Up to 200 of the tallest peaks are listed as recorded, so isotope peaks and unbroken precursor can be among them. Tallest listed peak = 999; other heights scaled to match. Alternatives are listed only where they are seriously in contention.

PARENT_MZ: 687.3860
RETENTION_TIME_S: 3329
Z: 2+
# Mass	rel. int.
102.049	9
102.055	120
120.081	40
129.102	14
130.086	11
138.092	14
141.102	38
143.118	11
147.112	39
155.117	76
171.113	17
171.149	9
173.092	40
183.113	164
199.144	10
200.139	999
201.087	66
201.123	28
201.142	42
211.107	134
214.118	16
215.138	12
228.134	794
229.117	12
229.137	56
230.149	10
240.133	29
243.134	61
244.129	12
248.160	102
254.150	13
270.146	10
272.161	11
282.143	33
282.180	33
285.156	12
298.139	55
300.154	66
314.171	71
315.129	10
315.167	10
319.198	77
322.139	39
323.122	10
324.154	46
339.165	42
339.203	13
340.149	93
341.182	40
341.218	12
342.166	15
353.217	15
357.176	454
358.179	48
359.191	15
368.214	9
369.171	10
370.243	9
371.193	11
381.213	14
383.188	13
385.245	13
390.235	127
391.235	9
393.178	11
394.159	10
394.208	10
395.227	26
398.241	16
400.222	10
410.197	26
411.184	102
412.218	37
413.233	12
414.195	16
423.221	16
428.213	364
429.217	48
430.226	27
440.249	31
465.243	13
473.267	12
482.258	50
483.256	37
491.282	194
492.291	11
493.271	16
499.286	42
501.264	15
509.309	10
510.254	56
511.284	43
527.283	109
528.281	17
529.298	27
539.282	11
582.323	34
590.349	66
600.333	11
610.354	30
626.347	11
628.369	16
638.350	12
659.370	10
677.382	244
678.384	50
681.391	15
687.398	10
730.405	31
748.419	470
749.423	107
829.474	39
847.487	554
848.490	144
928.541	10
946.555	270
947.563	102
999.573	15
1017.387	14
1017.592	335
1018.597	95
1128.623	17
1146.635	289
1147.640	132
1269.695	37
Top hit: NLEAVVASVTAATK [firm, 99%]
PTMs: none; Monoisotopic mass: 1372.7562 Da; Precursor mass error: +0.9 ppm; Matched intensity: 86%; Backbone bonds with an ion: 12 of 13; From protein: PHB granule-associated protein, phasin2 (CCNA_02242, A0A0H3CBK2); Protein positions: 43-56; Protein's organism: Caulobacter vibrioides; Residues the ladder does not order: N1-L2
Identified fragments:
- 147.112: y1
- 248.160: y2
- 319.198: y3
- 390.235: y4
- 491.282: y5
- 590.349: y6
- 677.382: y7
- 748.419: y8
- 847.487: y9
- 946.555: y10
- 1017.592: y11
- 1146.635: y12
- 228.134: b2
- 357.176: b3
- 428.213: b4
- 527.283: b5
- 626.347: b6
- 129.102: y1-18
- 130.086: y1-17
- 230.149: y2-18
- 473.267: y5-18
- 659.370: y7-18
- 730.405: y8-18
- 829.474: y9-18
- 928.541: y10-18
- 999.573: y11-18
- 1128.623: y12-18
- 211.107: b2-17
- 339.165: b3-18
- 340.149: b3-17
- 411.184: b4-17
- 510.254: b5-17
- 200.139: a2
- 499.286: a5
- 143.118: AV-28 internal
- 171.113: AV internal
- 171.149: VV-28 internal
- 173.092: TA internal
- 183.113: VT-18 internal
- 199.144: VV internal
- 201.087: EA internal
- 201.123: VT internal
- 215.138: LE-28 internal
- 243.134: LE internal
- 244.129: TAA internal
- 254.150: VTA-18 internal
- 272.161: VTA internal
- 282.143: EAV-18 internal
- 300.154: EAV internal
- 314.171: LEA internal
- 341.218: AVVA internal
- 359.191: ASVT internal
- 102.055: immonium E
- 201.142: a2 M+1
- 229.137: b2 M+1
- 358.179: b3 M+1
- 391.235: y4 M+1
- 429.217: b4 M+1
- 528.281: b5 M+1
- 678.384: y7 M+1
- 749.423: y8 M+1
- 848.490: y9 M+1
- 947.563: y10 M+1
- 1018.597: y11 M+1
- 1147.640: y12 M+1

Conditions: The sample analysed here came from Caulobacter vibrioides. The sample: strain: NA1000 derivative; material: cells; extract: anti-FLAG co-immunoprecipitation after formaldehyde crosslinking. Digested with trypsin. How were the spectra acquired? On Q Exactive Plus, using HCD.